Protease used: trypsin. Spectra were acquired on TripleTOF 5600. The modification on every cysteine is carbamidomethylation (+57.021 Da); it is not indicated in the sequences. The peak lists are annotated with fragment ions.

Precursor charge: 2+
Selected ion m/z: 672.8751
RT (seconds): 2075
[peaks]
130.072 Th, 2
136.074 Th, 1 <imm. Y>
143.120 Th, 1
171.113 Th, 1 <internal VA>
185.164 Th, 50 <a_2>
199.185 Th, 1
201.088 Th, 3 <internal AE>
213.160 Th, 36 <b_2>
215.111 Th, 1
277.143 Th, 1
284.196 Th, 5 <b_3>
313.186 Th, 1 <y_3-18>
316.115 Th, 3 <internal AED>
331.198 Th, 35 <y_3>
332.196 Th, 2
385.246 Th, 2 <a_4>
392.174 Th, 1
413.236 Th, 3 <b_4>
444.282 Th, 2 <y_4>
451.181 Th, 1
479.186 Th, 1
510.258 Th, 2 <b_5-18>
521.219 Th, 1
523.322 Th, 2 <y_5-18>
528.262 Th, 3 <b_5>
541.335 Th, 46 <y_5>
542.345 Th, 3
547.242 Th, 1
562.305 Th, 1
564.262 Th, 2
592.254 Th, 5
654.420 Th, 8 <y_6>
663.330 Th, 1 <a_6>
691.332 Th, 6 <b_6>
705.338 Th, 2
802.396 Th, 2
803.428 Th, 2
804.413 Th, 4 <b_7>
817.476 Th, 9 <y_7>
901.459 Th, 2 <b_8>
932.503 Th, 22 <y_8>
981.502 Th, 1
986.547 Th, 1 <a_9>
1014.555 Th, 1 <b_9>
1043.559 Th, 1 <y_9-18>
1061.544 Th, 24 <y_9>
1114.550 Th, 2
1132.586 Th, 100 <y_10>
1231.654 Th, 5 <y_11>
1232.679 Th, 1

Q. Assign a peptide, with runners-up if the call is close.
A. LVAEDYLPLPSK
Conf.: 99%

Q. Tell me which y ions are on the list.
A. y3, y4, y5, y6, y7, y8, y9, y10 and y11.

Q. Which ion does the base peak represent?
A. You are looking at y_10 at m/z 1132.586, which corresponds to the last 10 residues (AEDYLPLPSK), charge 1+.

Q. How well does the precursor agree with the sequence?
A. The m/z calculates to 672.8741, so the error is +1.5 ppm.